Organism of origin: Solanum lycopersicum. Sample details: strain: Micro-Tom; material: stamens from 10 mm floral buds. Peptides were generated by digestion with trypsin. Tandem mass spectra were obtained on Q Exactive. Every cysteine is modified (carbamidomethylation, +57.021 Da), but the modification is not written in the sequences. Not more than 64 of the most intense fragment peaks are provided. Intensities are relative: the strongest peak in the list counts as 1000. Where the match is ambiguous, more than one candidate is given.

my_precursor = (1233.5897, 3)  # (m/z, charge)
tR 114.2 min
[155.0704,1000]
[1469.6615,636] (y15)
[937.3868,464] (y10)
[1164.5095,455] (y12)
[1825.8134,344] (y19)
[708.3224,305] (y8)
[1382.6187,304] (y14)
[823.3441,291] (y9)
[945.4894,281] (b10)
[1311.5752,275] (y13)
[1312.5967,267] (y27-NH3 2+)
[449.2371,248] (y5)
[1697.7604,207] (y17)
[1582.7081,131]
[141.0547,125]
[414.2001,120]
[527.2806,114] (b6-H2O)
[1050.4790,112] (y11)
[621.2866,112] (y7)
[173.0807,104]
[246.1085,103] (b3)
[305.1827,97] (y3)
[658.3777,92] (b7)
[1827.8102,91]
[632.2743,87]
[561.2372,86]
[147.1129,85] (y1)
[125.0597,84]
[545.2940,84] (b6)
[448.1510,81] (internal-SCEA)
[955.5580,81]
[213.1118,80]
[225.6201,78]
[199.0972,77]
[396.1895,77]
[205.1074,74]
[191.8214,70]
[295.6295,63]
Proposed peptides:
- SSALSVITDAIAALSCEALGADISAFNLNDSGDGSSAK: 99%
Modifications: only the fixed ones; Formula: C154H252N42O61S; Cleavages seen: 18 of 37; Protein match: Histidine--tRNA ligase, cytoplasmic (LOC101251038, A0A3Q7EPE9); Location: 143-180; Taxon: Solanum lycopersicum; Observed mass: 3697.747 Da; Order not fixed by the main ion series: S1-A3, L4-V6, T8-A10, I11-L19, G20-A21, D22-I23, G32-D33, G34-S35, S36-A37